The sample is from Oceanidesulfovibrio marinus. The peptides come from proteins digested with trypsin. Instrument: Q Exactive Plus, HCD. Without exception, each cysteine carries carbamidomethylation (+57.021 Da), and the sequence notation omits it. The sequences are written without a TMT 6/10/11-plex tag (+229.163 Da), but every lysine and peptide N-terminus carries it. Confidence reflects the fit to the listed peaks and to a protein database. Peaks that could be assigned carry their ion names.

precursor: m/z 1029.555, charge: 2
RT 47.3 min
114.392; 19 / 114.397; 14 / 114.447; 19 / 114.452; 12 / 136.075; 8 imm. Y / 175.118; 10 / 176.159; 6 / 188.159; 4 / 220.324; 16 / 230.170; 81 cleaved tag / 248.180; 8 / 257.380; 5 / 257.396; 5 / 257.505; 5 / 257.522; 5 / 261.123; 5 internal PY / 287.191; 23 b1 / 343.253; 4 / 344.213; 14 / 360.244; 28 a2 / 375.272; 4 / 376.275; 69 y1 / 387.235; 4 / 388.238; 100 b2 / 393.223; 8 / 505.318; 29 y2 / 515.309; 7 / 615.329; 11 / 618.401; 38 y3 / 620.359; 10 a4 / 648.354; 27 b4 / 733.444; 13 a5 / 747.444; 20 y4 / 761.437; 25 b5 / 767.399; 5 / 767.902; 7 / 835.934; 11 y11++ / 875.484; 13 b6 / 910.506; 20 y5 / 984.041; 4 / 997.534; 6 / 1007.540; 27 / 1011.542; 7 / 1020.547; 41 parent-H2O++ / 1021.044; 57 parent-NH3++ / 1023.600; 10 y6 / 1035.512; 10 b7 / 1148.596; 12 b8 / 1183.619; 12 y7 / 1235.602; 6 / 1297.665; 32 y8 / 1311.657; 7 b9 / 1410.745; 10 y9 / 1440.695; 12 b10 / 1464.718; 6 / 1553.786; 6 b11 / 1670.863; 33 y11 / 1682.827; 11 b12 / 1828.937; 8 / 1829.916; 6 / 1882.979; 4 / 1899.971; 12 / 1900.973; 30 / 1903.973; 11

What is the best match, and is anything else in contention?
GTPYINCLYELEK, probability 99%

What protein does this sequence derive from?
Universal stress protein (E8L03_13975, A0ABX6NJS2), residues 92 to 104; it is shared, with other genes numbering 1.

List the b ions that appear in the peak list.
b1, b2, b4, b5, b6, b7, b8, b9, b10, b11 and b12.

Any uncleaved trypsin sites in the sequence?
No site was missed.